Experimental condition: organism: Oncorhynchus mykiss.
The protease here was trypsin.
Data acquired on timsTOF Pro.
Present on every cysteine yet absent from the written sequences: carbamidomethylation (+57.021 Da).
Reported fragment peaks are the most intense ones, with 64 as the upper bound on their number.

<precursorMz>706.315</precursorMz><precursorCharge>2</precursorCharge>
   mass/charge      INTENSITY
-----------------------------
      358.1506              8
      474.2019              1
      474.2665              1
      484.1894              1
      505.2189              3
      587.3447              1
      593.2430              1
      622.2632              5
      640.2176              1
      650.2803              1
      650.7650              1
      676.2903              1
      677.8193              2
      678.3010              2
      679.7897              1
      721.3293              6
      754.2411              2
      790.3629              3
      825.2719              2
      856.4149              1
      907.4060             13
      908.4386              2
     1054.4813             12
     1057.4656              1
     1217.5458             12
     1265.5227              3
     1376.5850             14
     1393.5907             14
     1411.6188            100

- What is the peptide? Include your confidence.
  GHYFWVMDSNR (very high)

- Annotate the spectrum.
  1411.6188: parent
907.4060: y7
1054.4813: y8
1217.5458: y9
358.1506: b3
721.3293: y6
622.2632: y5
505.2189: b4
790.3629: b6
474.2019: y4-NH3

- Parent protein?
  SMB domain-containing protein (A0A8C7PMM4, Oncorhynchus mykiss), residues 608 to 618 (shared; other genes: 5).

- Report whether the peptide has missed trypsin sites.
  Zero missed sites.

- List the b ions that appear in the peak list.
  b3, b4 and b6.

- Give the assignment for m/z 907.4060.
  m/z 907.4060 corresponds to y7, i.e. the last 7 residues (WVMDSNR), charge 1+.